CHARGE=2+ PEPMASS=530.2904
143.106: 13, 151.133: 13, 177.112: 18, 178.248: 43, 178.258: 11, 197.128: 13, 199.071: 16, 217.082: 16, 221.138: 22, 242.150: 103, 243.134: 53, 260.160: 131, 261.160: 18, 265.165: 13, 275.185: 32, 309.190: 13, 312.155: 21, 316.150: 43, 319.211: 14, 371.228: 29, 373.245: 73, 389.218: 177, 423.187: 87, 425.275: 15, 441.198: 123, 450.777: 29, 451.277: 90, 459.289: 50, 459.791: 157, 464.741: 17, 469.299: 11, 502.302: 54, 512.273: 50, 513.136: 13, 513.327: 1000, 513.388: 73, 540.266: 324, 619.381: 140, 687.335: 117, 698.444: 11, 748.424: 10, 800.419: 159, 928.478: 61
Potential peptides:
* [Gln->pyro-Glu]-QLSEVFIQL (prob. 99%)
Elemental formula: C50H78N10O15 | Calculated monoisotopic mass: 1058.5648 Da | Error: +1.4 ppm | Share of listed intensity explained: 50% | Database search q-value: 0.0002 | Neutral mass: 1058.566 Da
Fragment ions: 540.27 is b5; 389.22 is internal-FIQ; 800.42 is b7; 619.38 is y5; 260.16 is y2; 441.20 is b4; 687.34 is b6; 242.15 is y2-H2O; 423.19 is b4-H2O; 373.25 is y3; 928.48 is b8; 502.30 is y4-H2O; 243.13 is y2-NH3; 512.27 is a5; 316.15 is internal-SEV; 312.16 is b3; 197.13 is a2; 748.42 is y6

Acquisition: Taxon: Homo sapiens. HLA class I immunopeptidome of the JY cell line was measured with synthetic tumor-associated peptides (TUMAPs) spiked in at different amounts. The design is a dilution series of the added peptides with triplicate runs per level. Experimental condition: strain: JY cell line. Keep in mind that nobody digested this sample with a protease before measuring it. Spectra were acquired by CID fragmentation.